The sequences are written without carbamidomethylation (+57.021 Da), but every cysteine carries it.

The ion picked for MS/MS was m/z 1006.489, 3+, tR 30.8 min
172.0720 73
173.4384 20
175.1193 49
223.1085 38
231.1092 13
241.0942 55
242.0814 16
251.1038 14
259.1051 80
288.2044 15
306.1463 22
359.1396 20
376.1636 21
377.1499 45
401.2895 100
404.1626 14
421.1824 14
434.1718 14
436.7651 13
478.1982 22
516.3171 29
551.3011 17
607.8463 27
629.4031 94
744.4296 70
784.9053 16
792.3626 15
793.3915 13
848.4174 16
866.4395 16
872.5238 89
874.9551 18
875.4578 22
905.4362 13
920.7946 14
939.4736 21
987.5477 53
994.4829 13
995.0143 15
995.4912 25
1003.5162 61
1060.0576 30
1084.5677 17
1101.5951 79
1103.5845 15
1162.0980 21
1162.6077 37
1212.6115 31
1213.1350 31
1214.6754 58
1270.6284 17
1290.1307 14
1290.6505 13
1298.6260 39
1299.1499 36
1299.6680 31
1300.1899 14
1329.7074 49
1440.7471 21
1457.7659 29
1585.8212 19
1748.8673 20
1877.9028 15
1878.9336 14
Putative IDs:
- GNSYGDTGFIKEYQQDLNDKDLDIIR (almost certain, 99%)
Formula: C131H201N35O47
Source protein: YARHG domain-containing protein (HMPREF0397_1238, D5RDF3)
Location: 315-340
Organism: Fusobacterium nucleatum
Peak identities: 175.1193 [y1], 288.2044 [y2], 401.2895 [y3], 516.3171 [y4], 629.4031 [y5], 744.4296 [y6], 872.5238 [y7], 436.7651 [y7++], 987.5477 [y8], 1101.5951 [y9], 551.3011 [y9++], 1214.6754 [y10], 607.8463 [y10++], 1329.7074 [y11], 1457.7659 [y12], 1585.8212 [y13], 1748.8673 [y14], 874.9551 [y14++], 939.4736 [y15++], 1003.5162 [y16++], 1060.0576 [y17++], 1162.0980 [y19++], 1212.6115 [y20++], 172.0720 [b2], 259.1051 [b3], 1084.5677 [y9-NH3], 1440.7471 [y12-NH3], 784.9053 [y13-NH3++], 866.4395 [y14-NH3++], 995.0143 [y16-NH3++], 1290.1307 [y22-NH3++], 241.0942 [b3-H2O], 242.0814 [b3-NH3], 404.1626 [b4-H2O], 231.1092 [a3], 223.1085 [int SY-CO], 251.1038 [int SY], 306.1463 [int TGF], 875.4578 [y14++ 13C], 1162.6077 [y19++ 13C]

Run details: Taxon: Fusobacterium nucleatum subsp. nucleatum ATCC 23726. Experimental condition: strain: ATCC 23726. Proteins were cut into peptides with trypsin. Recorded with HCD fragmentation (instrument: Orbitrap Fusion).